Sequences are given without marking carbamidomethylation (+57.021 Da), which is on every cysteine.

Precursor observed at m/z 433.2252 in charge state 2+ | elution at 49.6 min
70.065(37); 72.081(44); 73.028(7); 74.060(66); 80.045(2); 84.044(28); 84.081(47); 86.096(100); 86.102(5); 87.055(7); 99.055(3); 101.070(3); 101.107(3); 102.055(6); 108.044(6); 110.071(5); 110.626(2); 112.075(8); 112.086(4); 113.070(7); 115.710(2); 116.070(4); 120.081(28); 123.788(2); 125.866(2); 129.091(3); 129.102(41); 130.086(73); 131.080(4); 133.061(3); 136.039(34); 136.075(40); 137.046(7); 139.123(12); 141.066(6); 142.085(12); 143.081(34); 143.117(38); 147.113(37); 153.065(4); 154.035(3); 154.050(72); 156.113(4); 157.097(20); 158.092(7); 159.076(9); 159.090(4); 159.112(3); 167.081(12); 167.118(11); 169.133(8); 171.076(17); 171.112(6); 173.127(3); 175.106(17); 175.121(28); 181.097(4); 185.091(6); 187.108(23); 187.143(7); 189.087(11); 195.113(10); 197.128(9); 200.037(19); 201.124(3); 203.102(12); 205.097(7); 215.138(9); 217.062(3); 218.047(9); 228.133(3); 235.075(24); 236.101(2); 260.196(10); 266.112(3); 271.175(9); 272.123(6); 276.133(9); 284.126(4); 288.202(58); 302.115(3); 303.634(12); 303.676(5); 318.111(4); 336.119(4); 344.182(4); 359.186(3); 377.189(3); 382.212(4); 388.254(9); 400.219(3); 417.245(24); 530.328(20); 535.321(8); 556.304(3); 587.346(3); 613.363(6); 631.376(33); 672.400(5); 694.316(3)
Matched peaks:
mz,ion
175.121,y1
288.202,y2
417.245,y3
530.328,y4
631.376,y5
235.075,b2
336.119,b3
158.092,y1-NH3
271.175,y2-NH3
400.219,y3-NH3
613.363,y5-H2O
171.076,b2-CH4SO
217.062,b2-H2O
272.123,b3-CH4SO
318.111,b3-H2O
344.182,internal TLE
74.060,imm. T
84.044,imm. E-H2O
86.096,imm. L/I
102.055,imm. E
112.086,imm. R-NH3
Possible identities:
1. SM(ox)TLEIR, 99%
Mods: oxidation on M2 | Bonds covered: 5 of 6 | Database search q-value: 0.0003 | Protein: Succinate dehydrogenase [ubiquinone] flavoprotein subunit, mitochondrial (SDHA, P31040) | Protein positions: 346-352 | Neutral mass: 864.436 Da | Order not fixed by the main ion series: S1-M2

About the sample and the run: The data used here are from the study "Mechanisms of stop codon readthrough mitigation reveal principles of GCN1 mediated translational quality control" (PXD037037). Organisms in this study: Caenorhabditis elegans and Homo sapiens. The sample was digested using trypsin. Fragmentation: HCD; instrument: Q Exactive HF.